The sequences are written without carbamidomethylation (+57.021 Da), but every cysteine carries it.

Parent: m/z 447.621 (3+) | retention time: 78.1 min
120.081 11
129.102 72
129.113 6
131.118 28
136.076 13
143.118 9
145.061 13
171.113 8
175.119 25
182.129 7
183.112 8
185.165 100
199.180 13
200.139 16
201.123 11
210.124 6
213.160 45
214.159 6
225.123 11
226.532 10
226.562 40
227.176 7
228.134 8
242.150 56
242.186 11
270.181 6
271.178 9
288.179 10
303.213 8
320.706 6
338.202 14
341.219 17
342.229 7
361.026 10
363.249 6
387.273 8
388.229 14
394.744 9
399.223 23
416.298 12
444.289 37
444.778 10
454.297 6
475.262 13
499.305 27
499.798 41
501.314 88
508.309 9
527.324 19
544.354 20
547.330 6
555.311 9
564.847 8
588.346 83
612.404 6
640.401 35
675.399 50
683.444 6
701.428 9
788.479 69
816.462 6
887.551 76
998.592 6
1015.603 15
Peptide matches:
1. VLLQVLMQLKR - 99%
Modified residues: none
Formula: C61H113N17O14S
Calculated monoisotopic mass: 1339.8374 Da
Matched intensity: 49%
Bond coverage: 9 of 10
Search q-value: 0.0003
Protein: Oligopeptide/dipeptide ABC transporter, ATP-binding protein (Ferpe_0406, H9UAK3)
Location: 195-205
Precursor neutral mass: 1339.841 Da
Stretches of unproven order: V1-L2
Fragment annotation:
ion	m/z
y1	175.119
y2	303.213
y3	416.298
y4	544.354
y5	675.399
y5++	338.202
y6	788.479
y6++	394.744
y7	887.551
y8	1015.603
y8++	508.309
y9++	564.847
b2	213.160
b4	454.297
y3-NH3++	200.139
y4-NH3	527.324
y8-NH3	998.592
y8-NH3++	499.798
a2	185.165
int(LL-CO)	199.180
int(LL)	227.176
int(QV)	228.134
int(LQ)	242.150
int(LK)	242.186
int(LQV)	341.219
imm(R)	129.113

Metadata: This one is from Fervidobacterium pennivorans DSM 9078. Recorded for this sample: strain: DSM 9078; genome: CP003260. Proteolytic enzyme: trypsin. The spectra were recorded on Orbitrap Exploris 480.